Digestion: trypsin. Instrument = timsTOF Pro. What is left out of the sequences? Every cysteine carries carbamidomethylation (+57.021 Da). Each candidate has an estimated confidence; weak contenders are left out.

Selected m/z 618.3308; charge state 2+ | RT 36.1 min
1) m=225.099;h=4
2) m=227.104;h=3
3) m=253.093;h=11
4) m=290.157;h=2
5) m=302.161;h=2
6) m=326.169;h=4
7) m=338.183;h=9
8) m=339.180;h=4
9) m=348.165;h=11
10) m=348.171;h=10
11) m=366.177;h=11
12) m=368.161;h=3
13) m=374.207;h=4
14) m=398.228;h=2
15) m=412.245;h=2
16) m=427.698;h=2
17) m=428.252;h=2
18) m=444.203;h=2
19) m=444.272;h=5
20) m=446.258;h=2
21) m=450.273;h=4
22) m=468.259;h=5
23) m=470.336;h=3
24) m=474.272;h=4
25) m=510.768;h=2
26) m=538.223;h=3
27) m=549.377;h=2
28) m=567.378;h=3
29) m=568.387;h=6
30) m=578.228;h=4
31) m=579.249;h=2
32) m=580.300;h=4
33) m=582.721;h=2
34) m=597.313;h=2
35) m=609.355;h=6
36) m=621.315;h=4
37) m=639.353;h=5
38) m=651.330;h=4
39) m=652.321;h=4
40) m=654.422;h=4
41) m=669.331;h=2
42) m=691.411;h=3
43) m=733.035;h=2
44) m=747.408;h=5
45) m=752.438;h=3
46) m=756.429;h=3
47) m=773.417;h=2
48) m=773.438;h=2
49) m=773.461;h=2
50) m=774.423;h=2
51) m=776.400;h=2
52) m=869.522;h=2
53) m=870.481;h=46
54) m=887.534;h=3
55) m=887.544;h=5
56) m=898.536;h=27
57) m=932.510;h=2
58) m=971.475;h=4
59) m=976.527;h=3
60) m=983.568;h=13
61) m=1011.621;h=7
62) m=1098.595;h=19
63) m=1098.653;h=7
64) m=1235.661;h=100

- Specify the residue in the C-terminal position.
  R, that is, arginine.

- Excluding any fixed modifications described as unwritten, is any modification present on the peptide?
  None.

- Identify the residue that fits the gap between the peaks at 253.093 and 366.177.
  Observed 113.084, residue mass 113.084, matched to leucine or isoleucine (L/I).

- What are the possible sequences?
  HDLPWIAVER
Reliability: confident

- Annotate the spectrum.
  a_2 (225.10), b_2 (253.09), int. DLP (326.17), a_3 (338.18), b_3-H2O (348.17), b_3 (366.18), int. PWIA (468.26), y_4 (474.27), y_6 (773.44), y_7 (870.48), b_8 (932.51), y_8 (983.57), y_9 (1098.60), precursor (1235.66)
Probable co-eluting peptide: HSIPFSPPIIK, charge 2, m/z 618.36; its peaks: y_4 (470.34), y_6 (654.42), b_6 (669.33), y_8 (898.54), b_9 (976.53), y_9 (1011.62), y_10 (1098.65)